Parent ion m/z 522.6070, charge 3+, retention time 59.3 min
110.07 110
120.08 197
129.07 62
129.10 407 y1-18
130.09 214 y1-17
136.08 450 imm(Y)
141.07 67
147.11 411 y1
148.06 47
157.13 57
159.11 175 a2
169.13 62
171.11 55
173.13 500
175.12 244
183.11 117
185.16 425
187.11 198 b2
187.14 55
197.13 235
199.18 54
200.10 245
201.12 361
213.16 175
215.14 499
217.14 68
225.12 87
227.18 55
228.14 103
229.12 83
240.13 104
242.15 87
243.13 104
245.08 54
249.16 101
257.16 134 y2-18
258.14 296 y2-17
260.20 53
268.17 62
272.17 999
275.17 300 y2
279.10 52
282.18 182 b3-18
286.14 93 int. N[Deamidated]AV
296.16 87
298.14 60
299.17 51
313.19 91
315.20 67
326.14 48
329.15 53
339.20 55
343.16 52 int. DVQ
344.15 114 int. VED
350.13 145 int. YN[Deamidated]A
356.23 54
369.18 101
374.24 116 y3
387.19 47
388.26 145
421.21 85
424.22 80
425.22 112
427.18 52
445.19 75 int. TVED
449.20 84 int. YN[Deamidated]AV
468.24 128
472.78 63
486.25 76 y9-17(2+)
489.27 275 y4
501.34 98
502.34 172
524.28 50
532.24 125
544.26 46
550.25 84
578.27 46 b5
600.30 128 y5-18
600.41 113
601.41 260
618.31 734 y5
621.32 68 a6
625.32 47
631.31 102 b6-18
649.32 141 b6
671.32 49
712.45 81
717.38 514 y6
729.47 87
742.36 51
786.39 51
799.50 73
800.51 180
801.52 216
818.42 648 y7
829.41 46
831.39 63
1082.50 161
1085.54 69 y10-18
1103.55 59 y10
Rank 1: VSLYN[Deamidated]AVTVEDVQK
Certainty: almost certain
Mods: deamidation on N5 | Molecular formula: C69H112N16O25 | Precursor error: +0.5 ppm | Protein: Phosphoserine aminotransferase (PSAT1, A0A3S5ZPF7) | Residues: 411-424 | Species: Bos taurus | Neutral mass: 1564.799 Da | Order not fixed by the main ion series: V1-S2, L3-Y4

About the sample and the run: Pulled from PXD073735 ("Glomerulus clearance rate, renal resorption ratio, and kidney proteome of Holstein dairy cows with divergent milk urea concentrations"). Species of origin: Bos taurus. Experimental condition: strain: German Holstein; material: kidney cortex and medulla; medium: total mixed ration, 15% crude protein. Proteins were cut into peptides with trypsin. Instrument used: Q Exactive HF.